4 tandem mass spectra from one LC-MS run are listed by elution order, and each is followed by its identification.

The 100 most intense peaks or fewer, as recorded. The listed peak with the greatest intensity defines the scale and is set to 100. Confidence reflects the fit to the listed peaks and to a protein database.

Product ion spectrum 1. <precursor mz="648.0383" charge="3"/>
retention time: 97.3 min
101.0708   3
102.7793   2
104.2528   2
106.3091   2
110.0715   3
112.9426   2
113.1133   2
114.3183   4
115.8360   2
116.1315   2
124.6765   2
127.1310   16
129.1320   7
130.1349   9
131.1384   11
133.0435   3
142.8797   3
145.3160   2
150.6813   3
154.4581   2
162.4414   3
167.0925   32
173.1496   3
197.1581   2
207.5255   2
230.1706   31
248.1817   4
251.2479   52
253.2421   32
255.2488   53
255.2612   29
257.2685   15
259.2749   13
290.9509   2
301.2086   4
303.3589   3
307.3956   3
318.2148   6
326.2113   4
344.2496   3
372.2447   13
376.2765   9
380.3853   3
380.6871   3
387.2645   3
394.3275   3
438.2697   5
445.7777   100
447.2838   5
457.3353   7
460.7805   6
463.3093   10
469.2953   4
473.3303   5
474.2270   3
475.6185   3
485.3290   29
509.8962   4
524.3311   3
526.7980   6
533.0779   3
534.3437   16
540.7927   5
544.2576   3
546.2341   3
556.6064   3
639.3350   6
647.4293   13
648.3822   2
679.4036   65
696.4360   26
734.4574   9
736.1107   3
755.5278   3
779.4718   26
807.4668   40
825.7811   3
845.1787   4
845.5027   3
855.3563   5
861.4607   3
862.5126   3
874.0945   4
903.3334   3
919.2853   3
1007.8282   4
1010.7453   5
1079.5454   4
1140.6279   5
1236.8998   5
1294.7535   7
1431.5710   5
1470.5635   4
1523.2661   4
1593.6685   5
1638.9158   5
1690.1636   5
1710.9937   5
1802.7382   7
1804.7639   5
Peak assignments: 376.2765 = y1 +K[+229.1629], 463.3093 = y2 +S, 534.3437 = y3 +A, 734.4574 = y5 +SL, 862.5126 = y6 +Q, 301.2086 = b1 +[+229.1629]-A, 372.2447 = b2 +A, 485.3290 = b3 +I, 679.4036 = b4 +H[+57.0215], 807.4668 = b5 +Q, 460.7805 = b6^2+ +L, 540.7927 = b7^2+ +C[+57.0215], 845.5027 = y6-NH3, 639.3350 = b9-H2O^2+, 344.2496 = a2, 457.3353 = a3, 779.4718 = a5, 101.0708 = immonium Q, 110.0715 = immonium H, 133.0435 = immonium C(cam), 230.1706 = tag ion, 127.1310 = reporter ion, 129.1320 = reporter ion, 130.1349 = reporter ion, 131.1384 = reporter ion
Top hit: [+229.1629]-AAIH[+57.0215]QLC[+57.0215]QSLASK[+229.1629] (confidence 90%)
Modifications: a TMT 6/10/11-plex tag on the N-terminus, carbamidomethylation on H4, carbamidomethylation on C7 and a TMT 6/10/11-plex tag on K13
Calculated mass: 1941.0872 Da
Backbone bonds with an ion: 11 of 12
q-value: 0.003

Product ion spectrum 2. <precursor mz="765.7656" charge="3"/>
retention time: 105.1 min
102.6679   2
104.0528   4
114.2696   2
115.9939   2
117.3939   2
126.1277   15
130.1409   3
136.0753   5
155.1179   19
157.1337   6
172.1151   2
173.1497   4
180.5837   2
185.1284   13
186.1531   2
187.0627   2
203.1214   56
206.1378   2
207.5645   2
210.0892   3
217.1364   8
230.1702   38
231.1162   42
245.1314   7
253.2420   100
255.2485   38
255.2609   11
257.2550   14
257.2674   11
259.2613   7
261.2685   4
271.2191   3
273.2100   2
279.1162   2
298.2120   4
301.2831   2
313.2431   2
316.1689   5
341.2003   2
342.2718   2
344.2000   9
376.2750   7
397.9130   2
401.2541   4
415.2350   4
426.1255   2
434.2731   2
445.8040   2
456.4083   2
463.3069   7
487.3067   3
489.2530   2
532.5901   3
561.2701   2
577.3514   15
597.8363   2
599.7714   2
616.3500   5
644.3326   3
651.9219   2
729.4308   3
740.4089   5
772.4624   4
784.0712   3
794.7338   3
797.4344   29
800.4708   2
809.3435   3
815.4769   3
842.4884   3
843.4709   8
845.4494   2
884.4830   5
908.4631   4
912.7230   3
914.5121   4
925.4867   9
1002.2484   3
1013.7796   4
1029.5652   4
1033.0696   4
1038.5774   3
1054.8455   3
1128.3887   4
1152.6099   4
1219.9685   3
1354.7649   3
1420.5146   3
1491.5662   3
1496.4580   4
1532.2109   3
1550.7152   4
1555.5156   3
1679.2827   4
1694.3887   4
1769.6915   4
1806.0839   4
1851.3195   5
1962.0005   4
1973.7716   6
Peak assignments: 376.2750 = y1 +K[+229.1629], 463.3069 = y2 +S, 577.3514 = y3 +N, 740.4089 = y4 +Y, 797.4344 = y5 +G, 925.4867 = y6 +Q, 1038.5774 = y7 +L, 1152.6099 = y8 +N, 884.4830 = y11^2+ +EEK[+229.1629], 231.1162 = b2 +VM, 344.2000 = b3 +I, 415.2350 = b4 +A, 908.4631 = y6-NH3, 203.1214 = a2, 298.2120 = internal IAL, 316.1689 = internal MIA, 616.3500 = internal EEK[+229.1629], 729.4308 = internal LEEK[+229.1629], 104.0528 = immonium M, 136.0753 = immonium Y, 230.1702 = tag ion, 126.1277 = reporter ion, 130.1409 = reporter ion
Top hit: VMIALEEK[+229.1629]NLQGYNSK[+229.1629] (confidence 99%)
Modifications: a TMT 6/10/11-plex tag on K8 and a TMT 6/10/11-plex tag on K16
Calculated mass: 2294.2710 Da
Backbone bonds with an ion: 12 of 15
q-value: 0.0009

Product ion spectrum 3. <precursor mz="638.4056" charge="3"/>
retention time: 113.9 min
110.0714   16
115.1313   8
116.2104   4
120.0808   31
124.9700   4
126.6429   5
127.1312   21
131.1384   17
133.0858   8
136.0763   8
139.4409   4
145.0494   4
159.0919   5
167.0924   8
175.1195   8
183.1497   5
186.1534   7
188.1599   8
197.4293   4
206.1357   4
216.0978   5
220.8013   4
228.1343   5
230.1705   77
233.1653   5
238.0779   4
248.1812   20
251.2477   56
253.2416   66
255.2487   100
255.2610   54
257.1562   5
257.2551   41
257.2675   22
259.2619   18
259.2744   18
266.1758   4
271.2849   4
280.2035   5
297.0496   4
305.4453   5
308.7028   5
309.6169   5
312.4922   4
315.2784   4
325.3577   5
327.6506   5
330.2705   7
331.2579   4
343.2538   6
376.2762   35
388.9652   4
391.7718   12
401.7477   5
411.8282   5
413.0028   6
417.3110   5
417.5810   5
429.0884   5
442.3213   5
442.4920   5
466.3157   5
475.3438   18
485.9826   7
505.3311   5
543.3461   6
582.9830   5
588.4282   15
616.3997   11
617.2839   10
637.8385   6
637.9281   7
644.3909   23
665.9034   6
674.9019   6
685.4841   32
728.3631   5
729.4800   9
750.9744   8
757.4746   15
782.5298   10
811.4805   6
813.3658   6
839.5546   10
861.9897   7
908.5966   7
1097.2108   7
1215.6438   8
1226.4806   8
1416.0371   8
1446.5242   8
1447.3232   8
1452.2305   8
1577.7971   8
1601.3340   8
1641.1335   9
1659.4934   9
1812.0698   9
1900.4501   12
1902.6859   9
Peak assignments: 376.2762 = y1 +K[+229.1629], 475.3438 = y2 +V, 588.4282 = y3 +L, 685.4841 = y4 +P, 782.5298 = y5 +P, 391.7718 = y5^2+, 839.5546 = y6 +G, 505.3311 = y8^2+ +LG, 543.3461 = b3 +K[+229.1629]QG, 644.3909 = b4 +T, 757.4746 = b5 +I, 330.2705 = a1, 616.3997 = a4, 729.4800 = a5, 120.0808 = immonium F, 230.1705 = tag ion, 127.1312 = reporter ion, 131.1384 = reporter ion
Top hit: K[+229.1629]QGTIFLGGPPLVK[+229.1629] (confidence 99%)
Modifications: a TMT 6/10/11-plex tag on K1 and a TMT 6/10/11-plex tag on K14
Calculated mass: 1912.1915 Da
Backbone bonds with an ion: 10 of 13
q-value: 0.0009
Organism: Cyprinodon variegatus

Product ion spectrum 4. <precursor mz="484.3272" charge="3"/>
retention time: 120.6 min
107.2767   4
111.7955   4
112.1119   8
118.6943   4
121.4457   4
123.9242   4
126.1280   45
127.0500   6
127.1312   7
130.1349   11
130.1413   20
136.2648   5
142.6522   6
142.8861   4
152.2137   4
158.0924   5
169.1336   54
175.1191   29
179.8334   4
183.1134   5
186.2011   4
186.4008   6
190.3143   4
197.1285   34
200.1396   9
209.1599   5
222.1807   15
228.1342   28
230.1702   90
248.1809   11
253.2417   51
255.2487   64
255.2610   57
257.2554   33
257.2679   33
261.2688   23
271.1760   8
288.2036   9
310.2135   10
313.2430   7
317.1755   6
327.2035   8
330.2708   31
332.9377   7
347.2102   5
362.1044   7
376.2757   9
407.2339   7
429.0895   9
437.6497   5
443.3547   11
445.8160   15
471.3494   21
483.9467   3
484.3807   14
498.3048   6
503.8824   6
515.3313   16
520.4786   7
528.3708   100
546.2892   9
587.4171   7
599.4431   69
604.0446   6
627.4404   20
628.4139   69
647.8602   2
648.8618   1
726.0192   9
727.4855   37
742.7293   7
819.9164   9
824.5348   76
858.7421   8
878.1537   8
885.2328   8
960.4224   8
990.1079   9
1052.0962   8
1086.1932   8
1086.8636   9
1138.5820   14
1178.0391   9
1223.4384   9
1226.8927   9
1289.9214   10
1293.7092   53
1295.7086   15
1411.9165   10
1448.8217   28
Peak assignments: 175.1191 = y1 +R, 288.2036 = y2 +L, 515.3313 = y4 +NL, 628.4139 = y5 +I, 727.4855 = y6 +V, 824.5348 = y7 +P, 471.3494 = b2 +K[+229.1629]L, 528.3708 = b3 +G, 627.4404 = b4 +V, 158.0924 = y1-NH3, 271.1760 = y2-NH3, 498.3048 = y4-NH3, 330.2708 = a1, 443.3547 = a2, 599.4431 = a4, 310.2135 = internal PVI, 327.2035 = internal VIN, 230.1702 = tag ion, 126.1280 = reporter ion, 127.1312 = reporter ion, 130.1349 = reporter ion, 130.1413 = reporter ion
Top hit: K[+229.1629]LGVPVINLLR (confidence 98%)
Modifications: a TMT 6/10/11-plex tag on K1
Calculated mass: 1449.9598 Da
Backbone bonds with an ion: 8 of 10
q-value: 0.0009

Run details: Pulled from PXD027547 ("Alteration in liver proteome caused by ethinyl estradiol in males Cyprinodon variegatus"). The sample under study is from Cyprinodon variegatus. Liver proteins extracted in urea/thiourea/CHAPS by sonication, acetone precipitated, trypsin digested, TMT10-plex labelled, pooled, high-pH reversed-phase fractionated into 8 fractions; nanoLC (EASY-nLC) ESI-MS/MS on LTQ Orbitrap Elite. Sample details: run type: fraction series; material: liver; sex: male; TMT mix: 5 ethinyl estradiol 100 ng/L pools and 5 solvent control (DMSO) pools; time: 7 days exposure. Proteolytic enzyme: trypsin. Data were collected on LTQ Orbitrap Elite.